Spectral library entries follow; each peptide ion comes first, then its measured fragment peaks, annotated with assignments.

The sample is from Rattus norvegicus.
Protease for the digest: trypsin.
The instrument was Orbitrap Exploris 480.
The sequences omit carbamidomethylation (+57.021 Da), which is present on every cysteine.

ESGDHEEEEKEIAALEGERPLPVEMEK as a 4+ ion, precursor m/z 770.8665
120.080 4
129.102 45 y1-H2O
130.065 6
136.075 5
147.113 28 y1
159.091 6
175.119 6
195.113 4
201.124 12
226.328 97
229.117 10
240.133 9
256.144 8
260.197 11
264.134 14
272.172 3
274.118 5
276.154 7 y2
284.138 9
286.139 12
292.129 4
304.160 4
341.160 4
357.176 5
391.192 4
407.194 6 y3
458.223 8
528.252 4
543.327 5
570.195 13
583.803 4
585.274 20
598.192 31
600.345 9
607.281 6
626.291 8
632.236 9
632.826 5
644.301 5
655.229 4 b6
671.385 8
683.279 5
683.349 4
698.356 23
711.280 11
720.362 4
732.353 4 y6
742.422 6
762.108 7
764.613 4
766.267 5 b7-H2O
768.025 16
768.415 5
784.275 4 b7
797.427 37
798.304 6
821.222 4
829.458 34
833.446 6
867.903 5
869.346 5
895.301 7 b8-H2O
896.493 27
937.512 4
940.383 11
942.544 14
947.489 4 y17-NH3++
960.931 5
997.404 24
1037.532 4
1042.356 9 b9
1079.593 8
1082.575 18
1114.496 4
1183.615 5
1183.628 14
1191.635 5
1249.544 5
1252.539 5
1280.528 10
1281.482 18 b11-H2O
1284.655 7 y11
1295.674 4
1299.490 5 b11
1311.674 7
1348.602 5
1394.619 4 b25-NH3++
1412.573 4 b12
1523.750 4
1526.775 7 y13
1531.709 10
1532.215 27
1539.723 100
1541.209 8
1597.822 17 y14
1668.862 38 y15
1781.941 13 y16
1910.991 12 y17
2015.923 4
2016.923 5
Certainty: 99%

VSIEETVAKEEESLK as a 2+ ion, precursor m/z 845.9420
120.081 14
129.102 94 y1-H2O
136.076 30
143.081 24
147.113 67 y1
157.097 24
159.113 19 a2
173.128 34 int(SI-CO)
175.119 49
185.092 20
185.165 43
187.108 38 b2
197.128 19
201.123 32 int(SI)
212.103 9
213.160 28
215.139 12 int(IE-CO)
216.098 7
226.119 7
226.323 42
226.339 8
229.118 8
234.145 7
242.114 16
242.150 12
243.134 27 int(IE)
246.156 17
259.092 15 int(EE)
260.197 17 y2
282.181 47 b3-H2O
285.155 9
298.140 15
300.191 10 b3
303.214 8
313.151 16
316.150 14
330.166 16 int(SIE)
331.197 36
342.129 10
347.229 26 y3
358.161 9
372.177 9 int(IEE)
404.262 32
429.236 16 b4
444.281 11
457.156 7
459.209 14 int(SIEE)
476.270 16 y4
488.283 23
519.289 29
542.245 9
567.306 12 y10++
603.314 8
605.317 16 y5
631.828 16 y11++
634.316 29
641.314 21 b6-H2O
659.320 9 b6
687.343 14 y12-H2O++
696.349 30 y12++
734.356 31 y6
740.384 8 b7-H2O
743.885 8 y13-H2O++
752.891 38 y13++
765.384 16
765.714 12
787.391 26
796.408 43 y14++
812.404 13
827.412 8
836.937 14 precursor-H2O++
837.443 17 precursor-H2O++ iso1
862.453 47 y7
897.458 24
933.491 100 y8
947.981 14
977.468 12
991.006 8
991.498 35
1027.022 10
1032.558 53 y9
1055.030 14
1055.528 44
1076.533 8
1090.036 8
1090.537 14
1098.549 25
1099.044 48
1116.548 8
1133.606 69 y10
1138.563 9
1139.064 16
1147.075 22
1147.570 68
1262.648 58 y11
1275.618 10
1364.600 7
1391.690 63 y12
1504.775 11 y13
1660.809 9
Certainty: 99%

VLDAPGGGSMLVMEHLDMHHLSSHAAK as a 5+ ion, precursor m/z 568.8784
120.081 60
129.102 100 y1-H2O
136.076 52
143.081 18
143.118 9
145.061 10
147.113 52 y1
155.082 14
157.134 20
159.076 35
173.128 14
175.119 26
178.053 10
183.149 9
185.128 9
185.165 99 a2
187.071 17
187.144 11
191.085 11
199.181 26
201.123 30 y2-NH3
203.121 9
212.103 9 int(PGG)
213.160 44 b2
215.139 61
217.137 27
218.150 14 y2
226.331 45
227.176 12
229.118 20
243.134 37
244.093 10
245.132 13
251.150 14
258.145 14
269.125 13 int(PGGG)
289.188 13 y3
297.156 15
314.146 9
328.186 41 b3
338.145 9
399.223 24 b4
425.730 27 y8++
443.261 81
482.284 16
553.298 11 b6
554.262 18
564.330 10
574.301 15
578.254 9
600.315 25 y6
653.327 25
665.260 11
668.330 12
692.382 21
713.394 35 y7
717.407 16
791.455 12
807.388 16
839.440 12
850.455 21 y8
872.399 44 y15++
922.444 33
954.525 9
987.516 16 y9
1018.442 17
1020.420 11
1020.430 17
1105.502 12
1118.552 23 y10
1133.510 10
1137.608 43
1149.553 10
1149.565 17
1211.617 15
1212.590 17
1290.618 20
1334.635 9
1346.664 18 y12
1444.735 11
1445.666 21
1462.692 21
1475.727 15
1483.722 36 y13
1561.828 11
1573.727 13
1589.812 12
1591.739 12
1592.724 14
1612.766 25 y14
1674.911 9
1702.757 23
1702.907 25
1743.804 19 y15
1744.798 24 y15 iso1
1842.873 59 y16
1955.953 14
1955.960 25 y17
2345.148 13
2442.153 16 y23
Certainty: 99%